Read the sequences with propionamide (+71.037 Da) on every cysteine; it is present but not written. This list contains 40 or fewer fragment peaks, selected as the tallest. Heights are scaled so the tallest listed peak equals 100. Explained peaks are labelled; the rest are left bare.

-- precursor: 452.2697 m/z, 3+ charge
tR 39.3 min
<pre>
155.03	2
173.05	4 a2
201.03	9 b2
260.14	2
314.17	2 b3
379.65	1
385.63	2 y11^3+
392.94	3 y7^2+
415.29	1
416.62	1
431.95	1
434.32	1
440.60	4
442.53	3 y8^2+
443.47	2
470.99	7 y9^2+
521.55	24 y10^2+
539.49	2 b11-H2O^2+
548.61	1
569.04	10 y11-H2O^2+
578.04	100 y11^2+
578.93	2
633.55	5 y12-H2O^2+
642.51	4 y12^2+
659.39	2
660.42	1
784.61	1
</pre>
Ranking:
* AELTGVPGKIELK - 99%
Formula: C61H107N15O19; Precursor error: +0.4 ppm; Bonds covered: 6 of 12; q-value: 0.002; Precursor neutral mass: 1353.787 Da; Order not fixed by the main ion series: P7-K13

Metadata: For digestion, trypsin was used. These are CID spectra acquired on LTQ Orbitrap Velos. Low-resolution MS/MS; allow 0.5 m/z on fragment masses.